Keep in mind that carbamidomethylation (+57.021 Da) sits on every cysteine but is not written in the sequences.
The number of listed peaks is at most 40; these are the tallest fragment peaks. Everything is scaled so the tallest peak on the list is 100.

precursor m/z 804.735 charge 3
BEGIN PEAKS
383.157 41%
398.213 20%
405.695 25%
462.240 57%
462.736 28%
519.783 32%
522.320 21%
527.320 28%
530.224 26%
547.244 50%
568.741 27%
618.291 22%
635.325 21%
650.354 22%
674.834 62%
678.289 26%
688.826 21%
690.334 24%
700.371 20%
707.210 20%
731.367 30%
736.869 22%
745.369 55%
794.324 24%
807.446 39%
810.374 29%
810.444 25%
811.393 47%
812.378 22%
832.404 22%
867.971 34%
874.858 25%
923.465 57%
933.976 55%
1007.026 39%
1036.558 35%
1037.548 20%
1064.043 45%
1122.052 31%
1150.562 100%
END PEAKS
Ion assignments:
* 923.465 = y7
* 462.240 = y7(2+)
* 745.369 = b14(2+)
* 547.244 = b5
* 1064.043 = y18(2+)
* 383.157 = b4-17
* 1007.026 = y17(2+)
* 1036.558 = y8
* 867.971 = y15(2+)
* 810.374 = y6
* 678.289 = b6
* 530.224 = b5-17
* 405.695 = y6(2+)
* 810.444 = y14(2+)
* 650.354 = y5
* 736.869 = b14-17(2+)
* 688.826 = b13(2+)
Best hit: IGN(+0.98)NFMDGLKDGIILCEFINK
ID confidence: likely
Close rivals: IGNN(+0.98)FMDGLKDGIILCEFINK (unlikely)

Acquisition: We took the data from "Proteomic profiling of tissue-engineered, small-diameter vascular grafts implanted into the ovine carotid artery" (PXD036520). The sample comes from Ovis aries. The proteins had been digested by trypsin. Acquisition was done on timsTOF Pro.